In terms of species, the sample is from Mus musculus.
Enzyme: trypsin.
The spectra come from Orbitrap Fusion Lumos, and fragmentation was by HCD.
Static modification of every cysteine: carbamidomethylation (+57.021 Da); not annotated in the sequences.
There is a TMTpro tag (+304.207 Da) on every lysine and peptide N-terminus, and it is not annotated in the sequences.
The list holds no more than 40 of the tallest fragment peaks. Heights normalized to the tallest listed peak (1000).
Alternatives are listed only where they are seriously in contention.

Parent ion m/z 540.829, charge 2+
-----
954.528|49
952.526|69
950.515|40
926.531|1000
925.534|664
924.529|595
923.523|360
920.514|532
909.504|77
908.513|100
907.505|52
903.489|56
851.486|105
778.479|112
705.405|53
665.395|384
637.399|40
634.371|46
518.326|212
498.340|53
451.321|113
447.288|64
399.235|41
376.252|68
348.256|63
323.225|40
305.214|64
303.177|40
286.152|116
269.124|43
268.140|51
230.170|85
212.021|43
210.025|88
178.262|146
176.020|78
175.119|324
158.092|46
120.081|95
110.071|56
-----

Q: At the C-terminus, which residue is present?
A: Arginine, written R.

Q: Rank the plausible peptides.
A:
#1 AAAFIQR, high

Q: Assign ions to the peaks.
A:
- y1, 175.119
- y2, 303.177
- y5, 634.371
- y6, 705.405
- b1, 376.252
- b2, 447.288
- b3, 518.326
- b4, 665.395
- b5, 778.479
- y1-NH3, 158.092
- y2-NH3, 286.152
- y3-NH3, 399.235
- a1, 348.256
- a4, 637.399
- immonium F, 120.081
- whole tag, 305.214

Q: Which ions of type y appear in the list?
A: y1, y2, y5 and y6.

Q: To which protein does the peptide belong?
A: Transmembrane protein 177 (Tmem177, Q8BPE4), residues 8 to 14.

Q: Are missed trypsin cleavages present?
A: Zero.